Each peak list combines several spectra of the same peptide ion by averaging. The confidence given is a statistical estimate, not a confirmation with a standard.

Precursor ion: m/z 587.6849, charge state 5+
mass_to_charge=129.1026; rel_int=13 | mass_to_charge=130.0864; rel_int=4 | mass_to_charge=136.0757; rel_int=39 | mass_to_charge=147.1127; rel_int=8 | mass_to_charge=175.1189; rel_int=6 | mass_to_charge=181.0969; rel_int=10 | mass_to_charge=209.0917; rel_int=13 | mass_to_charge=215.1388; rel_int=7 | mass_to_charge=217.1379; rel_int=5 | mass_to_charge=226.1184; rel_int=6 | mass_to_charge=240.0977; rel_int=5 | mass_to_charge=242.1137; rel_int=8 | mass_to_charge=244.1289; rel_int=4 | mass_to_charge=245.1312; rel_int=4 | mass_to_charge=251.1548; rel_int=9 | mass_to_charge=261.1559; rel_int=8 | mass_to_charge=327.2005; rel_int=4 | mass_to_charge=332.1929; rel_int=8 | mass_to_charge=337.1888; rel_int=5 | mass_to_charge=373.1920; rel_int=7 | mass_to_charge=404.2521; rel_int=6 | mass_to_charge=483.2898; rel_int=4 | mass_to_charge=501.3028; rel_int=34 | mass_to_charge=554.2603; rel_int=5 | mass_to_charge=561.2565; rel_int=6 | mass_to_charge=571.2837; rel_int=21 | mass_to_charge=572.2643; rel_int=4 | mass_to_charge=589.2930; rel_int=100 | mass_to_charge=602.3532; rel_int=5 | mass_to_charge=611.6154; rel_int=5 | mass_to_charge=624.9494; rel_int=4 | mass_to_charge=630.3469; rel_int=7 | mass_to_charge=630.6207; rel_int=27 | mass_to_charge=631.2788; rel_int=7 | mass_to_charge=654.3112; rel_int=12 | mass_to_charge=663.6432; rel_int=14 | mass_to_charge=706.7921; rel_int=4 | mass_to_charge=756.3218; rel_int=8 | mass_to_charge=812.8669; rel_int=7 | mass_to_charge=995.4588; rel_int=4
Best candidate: EPGPAC[Carbamidomethyl]HQTGHNSGVIHAGVYYTPGSLK (0.60); or none of these (0.40)
Assigned peaks: y1-H2O (129.10) | y1-NH3 (130.09) | imm Y (136.08) | y1 (147.11) | b2-H2O (209.09) | GPA internal (226.12) | PGS internal (242.11) | SGV internal (244.13) | y5++ (251.15) | y4 (404.25) | y5-H2O (483.29) | y5 (501.30) | y6 (602.35) | b14-H2O++ (706.79) | b15-H2O++ (756.32) | b16-H2O++ (812.87) | b20-NH3++ (995.46)

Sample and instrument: Source organism: Escherichia coli. Fragmentation technique: HCD.